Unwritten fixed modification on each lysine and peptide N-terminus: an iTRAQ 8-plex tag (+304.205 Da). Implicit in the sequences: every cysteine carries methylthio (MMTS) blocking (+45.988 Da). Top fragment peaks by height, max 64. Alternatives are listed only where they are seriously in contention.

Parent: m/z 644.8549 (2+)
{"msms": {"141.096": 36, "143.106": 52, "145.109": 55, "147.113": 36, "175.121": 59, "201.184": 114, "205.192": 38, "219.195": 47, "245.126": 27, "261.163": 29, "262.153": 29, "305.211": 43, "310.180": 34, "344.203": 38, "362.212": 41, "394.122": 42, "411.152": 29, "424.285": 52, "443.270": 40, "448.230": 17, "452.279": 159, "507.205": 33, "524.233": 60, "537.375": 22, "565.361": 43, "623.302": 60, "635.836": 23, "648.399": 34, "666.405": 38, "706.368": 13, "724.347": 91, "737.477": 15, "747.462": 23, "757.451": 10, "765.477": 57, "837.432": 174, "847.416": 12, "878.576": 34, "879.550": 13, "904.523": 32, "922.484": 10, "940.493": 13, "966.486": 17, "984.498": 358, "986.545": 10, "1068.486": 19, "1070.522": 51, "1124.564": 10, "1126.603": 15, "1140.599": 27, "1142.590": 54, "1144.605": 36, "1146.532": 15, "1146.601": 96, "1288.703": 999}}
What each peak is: 175.121 -> y1; 262.153 -> y2; 411.152 -> y3; 524.233 -> y4; 623.302 -> y5; 724.347 -> y6; 837.432 -> y7; 452.279 -> b1; 565.361 -> b2; 666.405 -> b3; 765.477 -> b4; 878.576 -> b5; 245.126 -> y2-NH3; 394.122 -> y3-NH3; 507.205 -> y4-NH3; 648.399 -> b3-H2O; 747.462 -> b4-H2O; 424.285 -> a1; 537.375 -> a2; 1288.703 -> precursor; 305.211 -> tag ion
Leading candidate: FLTVLCSR
How sure: near certain, 99%
Next best: n/a
Theoretical neutral mass: 1287.6986 Da
Mass error: -2.6 ppm
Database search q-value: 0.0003
Source protein: Annexin A4 (ANXA4, P09525)
Organism: Homo sapiens
Observed mass: 1287.695 Da
Stretches of unproven order: none

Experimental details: Species: Homo sapiens. Experimental condition: strain: Calu-3; material: cells. Digestion: trypsin. Spectra were acquired on TripleTOF 5600.